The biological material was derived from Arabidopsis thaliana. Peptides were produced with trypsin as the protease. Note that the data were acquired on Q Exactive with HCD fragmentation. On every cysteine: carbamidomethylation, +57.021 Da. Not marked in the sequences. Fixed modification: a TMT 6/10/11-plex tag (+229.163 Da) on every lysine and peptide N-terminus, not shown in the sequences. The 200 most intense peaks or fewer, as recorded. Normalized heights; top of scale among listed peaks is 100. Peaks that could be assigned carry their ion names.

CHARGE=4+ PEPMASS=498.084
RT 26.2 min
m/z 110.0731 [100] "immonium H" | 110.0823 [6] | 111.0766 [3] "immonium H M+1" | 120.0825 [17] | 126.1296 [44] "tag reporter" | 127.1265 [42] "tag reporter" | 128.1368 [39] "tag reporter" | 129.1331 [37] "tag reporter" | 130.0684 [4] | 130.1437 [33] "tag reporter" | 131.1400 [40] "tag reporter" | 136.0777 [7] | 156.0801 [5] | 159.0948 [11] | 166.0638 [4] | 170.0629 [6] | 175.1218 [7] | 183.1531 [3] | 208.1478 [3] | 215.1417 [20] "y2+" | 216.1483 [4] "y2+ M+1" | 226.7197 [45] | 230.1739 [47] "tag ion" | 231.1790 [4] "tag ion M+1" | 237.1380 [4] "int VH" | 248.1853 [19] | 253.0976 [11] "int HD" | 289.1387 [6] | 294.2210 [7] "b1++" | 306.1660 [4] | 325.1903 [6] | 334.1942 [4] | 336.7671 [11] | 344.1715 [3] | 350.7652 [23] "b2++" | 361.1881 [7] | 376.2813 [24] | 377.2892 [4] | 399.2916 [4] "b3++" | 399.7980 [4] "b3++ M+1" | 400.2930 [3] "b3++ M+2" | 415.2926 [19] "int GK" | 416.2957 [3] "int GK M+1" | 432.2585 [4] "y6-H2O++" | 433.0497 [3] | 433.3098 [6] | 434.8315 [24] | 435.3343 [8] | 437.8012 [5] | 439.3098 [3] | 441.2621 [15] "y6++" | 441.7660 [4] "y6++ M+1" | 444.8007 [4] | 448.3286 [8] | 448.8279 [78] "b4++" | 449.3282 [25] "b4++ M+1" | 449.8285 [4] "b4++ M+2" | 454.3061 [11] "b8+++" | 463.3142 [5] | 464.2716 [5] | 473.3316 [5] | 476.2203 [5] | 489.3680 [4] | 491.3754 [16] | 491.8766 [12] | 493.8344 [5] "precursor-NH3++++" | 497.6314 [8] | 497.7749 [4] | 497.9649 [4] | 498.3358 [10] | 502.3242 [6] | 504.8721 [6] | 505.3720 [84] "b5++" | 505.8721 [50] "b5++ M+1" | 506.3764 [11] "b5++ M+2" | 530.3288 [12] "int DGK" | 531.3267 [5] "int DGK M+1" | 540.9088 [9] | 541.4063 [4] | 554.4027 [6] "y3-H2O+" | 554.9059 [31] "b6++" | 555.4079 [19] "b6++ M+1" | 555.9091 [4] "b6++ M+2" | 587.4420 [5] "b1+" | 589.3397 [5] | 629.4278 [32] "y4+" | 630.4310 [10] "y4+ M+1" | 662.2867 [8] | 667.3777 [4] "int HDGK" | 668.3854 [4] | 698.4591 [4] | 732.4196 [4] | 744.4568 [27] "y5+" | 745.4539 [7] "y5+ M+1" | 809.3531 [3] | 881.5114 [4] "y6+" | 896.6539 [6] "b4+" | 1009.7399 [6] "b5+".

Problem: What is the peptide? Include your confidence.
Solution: KIPVLVHDGKPV 0.99